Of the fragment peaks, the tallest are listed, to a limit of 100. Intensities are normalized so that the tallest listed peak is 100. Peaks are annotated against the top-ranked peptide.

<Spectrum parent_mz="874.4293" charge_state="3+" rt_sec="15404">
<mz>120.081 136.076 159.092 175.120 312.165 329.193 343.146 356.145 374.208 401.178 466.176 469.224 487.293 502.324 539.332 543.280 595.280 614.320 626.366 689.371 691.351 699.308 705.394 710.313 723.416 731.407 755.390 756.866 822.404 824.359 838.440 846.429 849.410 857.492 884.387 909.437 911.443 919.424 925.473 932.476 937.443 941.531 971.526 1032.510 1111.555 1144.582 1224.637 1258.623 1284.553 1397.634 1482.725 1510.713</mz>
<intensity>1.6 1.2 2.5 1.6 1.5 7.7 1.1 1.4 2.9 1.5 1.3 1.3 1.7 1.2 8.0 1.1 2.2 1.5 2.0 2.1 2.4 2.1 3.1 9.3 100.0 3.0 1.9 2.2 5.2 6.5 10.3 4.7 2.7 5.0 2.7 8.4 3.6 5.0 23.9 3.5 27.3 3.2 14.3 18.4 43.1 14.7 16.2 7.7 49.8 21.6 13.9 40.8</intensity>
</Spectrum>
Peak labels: 175.12 is y1, 329.19 is y3, 539.33 is y5, 626.37 is y6, 723.42 is y7, 838.44 is y8, 925.47 is y9, 1111.56 is y10, 1224.64 is y11, 401.18 is b3, 595.28 is b5, 710.31 is b6, 824.36 is b8, 937.44 is b9, 469.22 is b9^2, 1284.55 is b12, 1397.63 is b13, 1510.71 is b14, 312.17 is y3-NH3, 705.39 is y7-H2O, 919.42 is b9-H2O, 1482.73 is a14, 159.09 is imm(W)
Proposed sequence: DREPPDGGLMTDLLWSDPSPLPGR
Certainty: 0.99
Monoisotopic mass: 2620.2592 Da | Share of listed intensity explained: 76% | Bonds covered: 15 of 23 | Measured neutral mass: 2620.266 Da

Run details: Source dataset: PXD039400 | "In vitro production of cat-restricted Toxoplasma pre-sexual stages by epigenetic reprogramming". Organisms in this study: Homo sapiens and Toxoplasma gondii RH. The protease used was trypsin. Measurements were performed with Q Exactive HF as the instrument.